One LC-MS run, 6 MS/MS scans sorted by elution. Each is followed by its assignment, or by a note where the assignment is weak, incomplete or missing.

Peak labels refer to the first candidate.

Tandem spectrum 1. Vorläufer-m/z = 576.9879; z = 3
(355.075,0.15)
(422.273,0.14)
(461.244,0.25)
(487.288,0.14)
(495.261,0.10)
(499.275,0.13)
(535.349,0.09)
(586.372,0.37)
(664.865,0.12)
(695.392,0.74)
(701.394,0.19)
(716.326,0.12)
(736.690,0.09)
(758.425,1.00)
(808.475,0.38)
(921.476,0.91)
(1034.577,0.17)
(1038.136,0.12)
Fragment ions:
ion	m/z
y5	586.372
y6	701.394
y7	758.425
y8	921.476
y8++	461.244
y9	1034.577
b4	499.275
b6	695.392
b7	808.475
Likeliest peptide: C[+57.0215]VK[+14.0157]PPVIYGDVSRPK
Estimated probability: 0.35
Runners-up: anything else, probability 0.65

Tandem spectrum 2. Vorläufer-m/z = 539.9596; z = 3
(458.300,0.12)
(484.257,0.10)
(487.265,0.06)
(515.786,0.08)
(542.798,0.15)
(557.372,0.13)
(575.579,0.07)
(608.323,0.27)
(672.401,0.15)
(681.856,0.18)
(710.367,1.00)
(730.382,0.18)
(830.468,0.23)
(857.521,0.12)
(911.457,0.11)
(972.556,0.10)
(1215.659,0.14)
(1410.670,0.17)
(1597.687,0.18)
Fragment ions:
ion	m/z
y4	458.300
y5	557.372
y6	672.401
y7	857.521
y8	972.556
y10++	608.323
y11++	681.856
y12++	710.367
Likeliest peptide: VVGFDQDK[+57.0215]DVAVLR
Estimated probability: 0.70
Runners-up: anything else, probability 0.30

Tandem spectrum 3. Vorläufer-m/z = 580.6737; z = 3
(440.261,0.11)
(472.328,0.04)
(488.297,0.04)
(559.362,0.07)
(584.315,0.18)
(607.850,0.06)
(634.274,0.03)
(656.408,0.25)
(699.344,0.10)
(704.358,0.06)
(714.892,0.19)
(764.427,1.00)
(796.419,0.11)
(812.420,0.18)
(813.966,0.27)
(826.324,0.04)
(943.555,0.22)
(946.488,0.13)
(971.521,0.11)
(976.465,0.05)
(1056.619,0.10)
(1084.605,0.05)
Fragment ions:
ion	m/z
y4	472.328
y5	559.362
y6	656.408
y9	943.555
y11++	607.850
y13++	714.892
y14++	764.427
y15++	813.966
b9	971.521
b10	1084.605
Likeliest peptide: IVVVDRN[+0.9840]SSLPSLIAR
Estimated probability: 0.98

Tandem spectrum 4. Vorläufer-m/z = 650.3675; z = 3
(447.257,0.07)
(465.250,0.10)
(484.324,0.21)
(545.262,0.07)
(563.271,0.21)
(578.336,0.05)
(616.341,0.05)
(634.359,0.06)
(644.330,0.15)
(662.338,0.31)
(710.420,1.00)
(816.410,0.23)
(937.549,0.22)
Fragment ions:
ion	m/z
y4	484.324
y6	710.420
y8	937.549
b4	563.271
b5	662.338
b7	816.410
b4-H2O	545.262
b5-H2O	644.330
Likeliest peptide: [+27.9949]-HHLFVPGPVNIPEPVIR
Estimated probability: 0.40
Runners-up: anything else, probability 0.60

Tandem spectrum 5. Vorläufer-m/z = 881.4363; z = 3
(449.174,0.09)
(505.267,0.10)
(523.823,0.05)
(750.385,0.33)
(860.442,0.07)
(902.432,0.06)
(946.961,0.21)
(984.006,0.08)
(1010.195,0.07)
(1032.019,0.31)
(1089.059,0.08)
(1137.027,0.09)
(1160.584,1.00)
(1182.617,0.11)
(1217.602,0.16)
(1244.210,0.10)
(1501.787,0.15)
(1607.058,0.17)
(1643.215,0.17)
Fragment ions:
ion	m/z
y5	505.267
y12	1160.584
y18++	946.961
y20++	1032.019
y23++	1182.617
y9-NH3	902.432
b4-H2O	449.174
Likeliest peptide: YDSTLGIFDADVK[+57.0215]PSGETAISVDGK
Estimated probability: 0.25
Runners-up: YDSTLGIFD[+57.0215]ADVKPSGETAISVDGK, probability 0.05; YDSTLGIFDAD[+57.0215]VKPSGETAISVDGK, probability 0.05; anything else, probability 0.65
The peaks do not settle the modification site.

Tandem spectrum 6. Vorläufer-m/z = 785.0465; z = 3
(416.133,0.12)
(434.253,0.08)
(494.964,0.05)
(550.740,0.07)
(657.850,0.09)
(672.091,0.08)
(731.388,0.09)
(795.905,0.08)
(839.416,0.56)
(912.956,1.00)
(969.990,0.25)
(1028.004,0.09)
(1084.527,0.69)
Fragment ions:
ion	m/z
y13++	657.850
y14++	731.388
y15++	795.905
y16++	839.416
y17++	912.956
y20++	1084.527
Likeliest peptide: NADDIFSEFFGVSR[+14.0157]PSGPSGPR
Estimated probability: 0.30
Runners-up: anything else, probability 0.70

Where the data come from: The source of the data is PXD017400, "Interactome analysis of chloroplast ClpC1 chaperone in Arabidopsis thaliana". The sample was taken from Arabidopsis thaliana. Sample details: material: rosette leaf, StrepTactin affinity eluate. Cleaved with trypsin. What were the spectra measured on? Q Exactive.